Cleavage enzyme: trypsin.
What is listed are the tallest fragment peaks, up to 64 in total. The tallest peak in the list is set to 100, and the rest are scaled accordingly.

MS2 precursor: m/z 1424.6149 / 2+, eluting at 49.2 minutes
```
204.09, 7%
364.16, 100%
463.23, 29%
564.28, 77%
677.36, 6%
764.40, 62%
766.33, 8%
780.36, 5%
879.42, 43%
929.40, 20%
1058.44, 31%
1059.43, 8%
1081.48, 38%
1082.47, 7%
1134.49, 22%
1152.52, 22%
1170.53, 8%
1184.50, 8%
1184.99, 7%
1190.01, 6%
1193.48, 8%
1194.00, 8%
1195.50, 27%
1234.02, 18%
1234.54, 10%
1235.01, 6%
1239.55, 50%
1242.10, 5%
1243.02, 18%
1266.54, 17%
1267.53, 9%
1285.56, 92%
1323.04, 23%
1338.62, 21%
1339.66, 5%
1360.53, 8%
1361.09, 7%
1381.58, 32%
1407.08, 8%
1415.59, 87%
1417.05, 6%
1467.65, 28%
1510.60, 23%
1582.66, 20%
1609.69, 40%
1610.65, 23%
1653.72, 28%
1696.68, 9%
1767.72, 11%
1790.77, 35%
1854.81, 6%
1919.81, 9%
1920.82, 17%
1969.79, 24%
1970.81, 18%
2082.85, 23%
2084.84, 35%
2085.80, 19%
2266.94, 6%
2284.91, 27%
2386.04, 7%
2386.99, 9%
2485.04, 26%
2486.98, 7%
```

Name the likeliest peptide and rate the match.
YDSSQGKYEHADEVSASDDSITVC[Carbamidomethyl]GK
Reliability: confident

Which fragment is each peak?
y3 364.16 | y24++ 1285.56 | precursor-H2O++ 1415.59 | y5 564.28 | y7 764.40 | y12 1239.55 | y8 879.42 | b14 1609.69 | y10 1081.48 | b19 2084.84 | y17 1790.77 | b12 1381.58 | b9 1058.44 | y4 463.23 | y14 1467.65 | y16 1653.72 | b21 2284.91 | b10 1195.50 | b23 2485.04 | b18 1969.79 | b24++ 1323.04 | y19 2082.85 | b13 1510.60 | y21++ 1134.49 | y11 1152.52 | y13 1338.62 | y15 1582.66 | b8 929.40 | b23-H2O++ 1234.02 | b23++ 1243.02 | b11 1266.54 | y18 isotope 1920.82 | b16 1767.72 | b23-NH3++ 1234.54 | b15 1696.68 | y18 1919.81 | b22-H2O++ 1184.50 | b7 766.33 | b22-NH3++ 1184.99 | b22 2386.04 | b17 1854.81 | b21-H2O 2266.94 | y22-NH3++ 1190.01 | y6 677.36

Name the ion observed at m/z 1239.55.
Peak at m/z 1239.55, assigned y12: the last 12 residues (SASDDSITVCGK), charge 1+.

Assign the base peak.
m/z 364.16: y3, the last 3 residues (CGK), charge 1+.

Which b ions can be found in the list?
b7, b8, b9, b10, b11, b12, b13, b14, b15, b16, b17, b18, b19, b21, b22, b23 and b24.